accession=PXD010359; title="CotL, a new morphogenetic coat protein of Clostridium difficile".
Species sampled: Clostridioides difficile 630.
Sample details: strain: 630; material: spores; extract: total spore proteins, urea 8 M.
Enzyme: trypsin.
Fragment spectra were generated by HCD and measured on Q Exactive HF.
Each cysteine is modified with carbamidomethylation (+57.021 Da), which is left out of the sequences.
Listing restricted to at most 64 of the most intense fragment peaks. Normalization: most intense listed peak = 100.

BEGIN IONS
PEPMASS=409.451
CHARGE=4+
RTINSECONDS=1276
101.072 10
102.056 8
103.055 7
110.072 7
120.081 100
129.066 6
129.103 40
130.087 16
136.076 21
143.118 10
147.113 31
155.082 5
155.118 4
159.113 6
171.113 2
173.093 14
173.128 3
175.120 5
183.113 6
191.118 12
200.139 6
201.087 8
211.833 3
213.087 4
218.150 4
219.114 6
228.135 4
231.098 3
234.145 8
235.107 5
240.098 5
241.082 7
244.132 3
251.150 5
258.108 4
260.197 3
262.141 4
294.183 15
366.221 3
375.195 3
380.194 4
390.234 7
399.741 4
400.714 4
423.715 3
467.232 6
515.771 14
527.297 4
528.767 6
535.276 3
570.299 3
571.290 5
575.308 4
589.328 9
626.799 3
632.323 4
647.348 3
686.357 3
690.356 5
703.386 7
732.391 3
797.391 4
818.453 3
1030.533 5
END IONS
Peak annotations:
147.113 → y1
234.145 → y2
390.234 → y4
527.297 → y5
690.356 → y6
818.453 → y7
1030.533 → y9
515.771 → y9++
219.114 → b2
129.103 → y1-H2O
130.087 → y1-NH3
571.290 → y10-NH3++
191.118 → a2
173.093 → int AE-CO
201.087 → int AE
213.087 → int PD
240.098 → int EQ-H2O
244.132 → int DK
258.108 → int EQ
101.072 → immonium Q
102.056 → immonium E
110.072 → immonium H
120.081 → immonium F
136.076 → immonium Y
Best hit: FAEEQPDKYHGVSK
Match confidence: confident
Molecular formula: C73H107N19O24
Calculated monoisotopic mass: 1633.7736 Da
Share of listed intensity explained: 64%
Bond coverage: 8 of 13
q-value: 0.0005
Neutral mass: 1633.775 Da
Order not fixed by the main ion series: F1-A2, E3-Q5, P6-D7, G11-V12